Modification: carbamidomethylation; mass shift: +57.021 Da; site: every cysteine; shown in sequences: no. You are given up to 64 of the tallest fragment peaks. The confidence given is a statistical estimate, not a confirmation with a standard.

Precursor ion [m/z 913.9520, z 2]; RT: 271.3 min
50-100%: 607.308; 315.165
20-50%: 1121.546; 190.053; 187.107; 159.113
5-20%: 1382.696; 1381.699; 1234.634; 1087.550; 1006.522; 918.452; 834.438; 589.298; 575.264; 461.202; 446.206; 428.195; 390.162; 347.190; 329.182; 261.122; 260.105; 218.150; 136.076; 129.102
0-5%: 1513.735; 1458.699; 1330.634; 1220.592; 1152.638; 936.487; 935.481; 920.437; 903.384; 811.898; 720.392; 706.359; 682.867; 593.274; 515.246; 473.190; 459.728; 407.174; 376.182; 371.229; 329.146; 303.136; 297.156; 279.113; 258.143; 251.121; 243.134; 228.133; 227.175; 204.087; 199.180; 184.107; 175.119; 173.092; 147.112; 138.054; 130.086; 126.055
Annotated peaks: y1-H2O at 129.102, y1-NH3 at 130.086, immonium Y at 136.076, y1 at 147.112, a2 at 159.113, internal AT at 173.092, b2 at 187.107, y2 at 218.150, internal VQ at 228.133, internal MF-CO at 251.121, internal QM at 260.105, internal PY at 261.122, internal MF at 279.113, b3-H2O at 297.156, b3 at 315.165, y3-H2O at 329.182, y3 at 347.190, internal PYE at 390.162, internal QMF at 407.174, b4-H2O at 428.195, b4 at 446.206, y8-NH3++ at 459.728, internal PYEA at 461.202, b5-H2O at 575.264, y5-H2O at 589.298, b5 at 593.274, y5 at 607.308, b6 at 706.359, y6 at 720.392, y14-H2O++ at 811.898, y7 at 834.438, y8-NH3 at 918.452, y8 at 935.481, y8 isotope at 936.487, y9 at 1006.522, y10 at 1121.546, b11 at 1220.592, y11 at 1234.634, y12 at 1381.699, y12 isotope at 1382.696
Possible identities:
* SVQMFLDATNIPYEAK, 0.99
Chemical formula: C82H127N19O26S | Explained intensity: 82% | Cleavages seen: 13 of 15 | Protein: glutathione transferase (TRIADDRAFT_38086, B3S535)

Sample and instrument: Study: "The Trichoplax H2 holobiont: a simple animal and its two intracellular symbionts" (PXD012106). The material is from Trichoplax sp. H2. Sample conditions: material: whole animals. Digestion of the proteins employed trypsin. MS/MS on Q Exactive, fragmentation by HCD.